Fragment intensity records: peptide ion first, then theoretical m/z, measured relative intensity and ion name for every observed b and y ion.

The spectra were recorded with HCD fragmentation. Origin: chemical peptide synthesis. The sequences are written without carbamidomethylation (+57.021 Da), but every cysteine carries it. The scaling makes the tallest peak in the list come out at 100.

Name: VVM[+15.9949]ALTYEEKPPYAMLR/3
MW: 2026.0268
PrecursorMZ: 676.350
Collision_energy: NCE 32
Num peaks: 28
175.119 7 y1
199.144 38 b2
288.203 2 y2
346.180 14 b3
375.702 3 y6++
417.217 10 b4
419.243 2 y3
424.228 27 y7++
488.276 3 y8++
490.281 2 y4
530.301 2 b5
552.797 2 y9++
617.318 2 y10++
631.348 1 b6
653.344 2 y5
698.850 9 y11++
749.374 17 y12++
750.397 21 y6
805.916 12 y13++
841.435 19 y14++
847.449 100 y7
914.952 25 y15++
964.486 2 y16++
975.544 10 y8
1104.587 9 y9
1233.630 9 y10
1396.693 5 y11
1497.741 5 y12

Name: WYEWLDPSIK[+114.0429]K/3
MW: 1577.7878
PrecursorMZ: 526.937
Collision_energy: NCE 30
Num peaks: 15
147.113 4 y1
343.713 100 y5++
350.150 18 b2
389.251 27 y2
401.227 7 y6++
479.193 40 b3
502.335 21 y3
589.367 39 y4
665.272 17 b4
686.420 95 y5
778.356 9 b5
801.446 17 y6
893.383 8 b6
914.531 4 y7
1100.610 2 y8

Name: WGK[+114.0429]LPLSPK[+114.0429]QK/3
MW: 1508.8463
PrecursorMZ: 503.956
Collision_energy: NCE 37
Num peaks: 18
147.113 16 y1
244.108 5 b2
275.171 10 y2
300.169 5 b4++
307.685 26 y4++
348.695 4 b5++
351.201 6 y5++
486.246 20 b3
497.279 3 b8++
517.309 34 y3
599.330 24 b4
614.362 100 y4
696.383 7 b5
701.394 48 y5
809.467 3 b6
814.478 7 y6
911.531 18 y7
1024.615 3 y8